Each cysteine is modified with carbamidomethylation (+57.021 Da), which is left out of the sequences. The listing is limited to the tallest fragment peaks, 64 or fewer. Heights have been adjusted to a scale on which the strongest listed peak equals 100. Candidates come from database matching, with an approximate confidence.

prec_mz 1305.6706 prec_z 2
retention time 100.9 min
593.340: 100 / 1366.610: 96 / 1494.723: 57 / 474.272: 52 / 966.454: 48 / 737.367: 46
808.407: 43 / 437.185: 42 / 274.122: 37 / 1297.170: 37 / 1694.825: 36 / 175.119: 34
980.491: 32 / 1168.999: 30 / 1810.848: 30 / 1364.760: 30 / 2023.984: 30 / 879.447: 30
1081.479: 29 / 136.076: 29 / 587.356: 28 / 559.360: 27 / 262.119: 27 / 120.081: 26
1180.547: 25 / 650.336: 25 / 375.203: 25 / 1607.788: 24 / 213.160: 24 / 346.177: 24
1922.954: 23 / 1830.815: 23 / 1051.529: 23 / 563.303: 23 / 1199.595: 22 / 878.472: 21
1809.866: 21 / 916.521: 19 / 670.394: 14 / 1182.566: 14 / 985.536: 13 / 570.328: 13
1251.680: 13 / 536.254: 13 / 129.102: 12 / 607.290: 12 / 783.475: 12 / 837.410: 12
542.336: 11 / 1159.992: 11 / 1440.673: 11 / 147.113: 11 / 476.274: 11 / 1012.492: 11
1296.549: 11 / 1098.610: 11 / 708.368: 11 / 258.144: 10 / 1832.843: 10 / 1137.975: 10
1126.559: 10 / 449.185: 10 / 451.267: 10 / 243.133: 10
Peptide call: VLFNITLDSIKGEVDEEDAALYR
Match probability: 99%
Calculated monoisotopic mass: 2609.3225 Da | Share of listed intensity explained: 61% | Source protein: Chaperone Ric-8A (RIC8A, Q9NPQ8) | Residues: 227-249 | Species: Homo sapiens | Precursor neutral mass: 2609.327 Da
Fragment annotation: {"y1": 175.119, "y3": 451.267, "y5": 593.340, "y6": 708.368, "y7": 837.410, "y8": 966.454, "y9": 1081.479, "y10": 1180.547, "y12": 1366.610, "y13": 1494.723, "y14": 1607.788, "y15": 1694.825, "y16": 1809.866, "y17": 1922.954, "y18": 2023.984, "y18 2+": 1012.492, "y21 2+": 1199.595, "b2": 213.160, "b4": 474.272, "b5": 587.356, "b8": 916.521, "b5-NH3": 570.328, "b6-H2O": 670.394, "b7-H2O": 783.475, "b9-H2O": 985.536, "b10-H2O": 1098.610, "b16-H2O 2+": 878.472, "a5": 559.360, "parent-NH3 2+": 1297.170, "internal FN": 262.119, "internal LFN": 375.203, "immonium F": 120.081, "immonium Y": 136.076}

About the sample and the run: Sample: Homo sapiens. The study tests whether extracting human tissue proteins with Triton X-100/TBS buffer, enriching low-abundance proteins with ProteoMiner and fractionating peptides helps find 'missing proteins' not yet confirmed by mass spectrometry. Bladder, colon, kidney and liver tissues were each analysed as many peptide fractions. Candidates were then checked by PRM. The sample: material: bladder tissue; method: LC-MS/MS, Q Exactive HF. Proteolysis: trypsin. Acquired with HCD fragmentation.